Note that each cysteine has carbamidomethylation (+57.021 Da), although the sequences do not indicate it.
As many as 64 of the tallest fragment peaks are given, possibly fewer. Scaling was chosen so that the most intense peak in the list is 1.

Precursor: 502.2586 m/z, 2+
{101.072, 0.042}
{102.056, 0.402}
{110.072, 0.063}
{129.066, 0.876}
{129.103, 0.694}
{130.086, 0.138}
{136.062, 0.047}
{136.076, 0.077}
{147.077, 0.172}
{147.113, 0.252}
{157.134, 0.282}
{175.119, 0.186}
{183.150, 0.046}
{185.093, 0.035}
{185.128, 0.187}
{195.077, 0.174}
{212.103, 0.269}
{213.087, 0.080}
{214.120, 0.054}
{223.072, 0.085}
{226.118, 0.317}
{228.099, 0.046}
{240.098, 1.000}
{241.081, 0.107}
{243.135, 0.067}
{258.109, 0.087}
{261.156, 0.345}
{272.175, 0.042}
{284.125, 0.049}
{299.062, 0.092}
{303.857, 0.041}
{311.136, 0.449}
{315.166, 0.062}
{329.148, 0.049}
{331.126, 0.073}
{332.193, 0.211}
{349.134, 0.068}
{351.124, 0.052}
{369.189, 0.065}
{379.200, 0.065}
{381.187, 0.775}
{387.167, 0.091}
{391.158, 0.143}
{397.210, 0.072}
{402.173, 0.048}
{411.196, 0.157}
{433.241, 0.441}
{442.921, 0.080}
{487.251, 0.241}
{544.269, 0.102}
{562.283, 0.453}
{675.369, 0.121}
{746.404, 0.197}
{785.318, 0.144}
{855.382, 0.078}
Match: EQAIETANK
Probability: 99%
Runners-up: none in contention
Chemical formula: C41H70N12O17
Theoretical neutral mass: 1002.4982 Da
Error: +4.4 ppm
Explained intensity: 54%
Order taken from the database: E1-Q2
Labelled peaks: y1 147.113, y2 261.156, y3 332.193, y4 433.241, y5 562.283, y6 675.369, y7 746.404, b2 258.109, b3 329.148, y1-H2O 129.103, y1-NH3 130.086, y3-NH3 315.166, y5-H2O 544.269, b2-H2O 240.098, b2-NH3 241.081, b3-H2O 311.136, a1 102.056, int(AI-CO) 157.134, int(AI) 185.128, int(IE) 243.135, imm. Q 101.072

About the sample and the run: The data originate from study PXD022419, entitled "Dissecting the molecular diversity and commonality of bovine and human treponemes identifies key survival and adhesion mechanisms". The sample: organism: Treponema sp. T19; material: cell pellet. The enzyme used for digestion was trypsin. The instrument used was Q Exactive.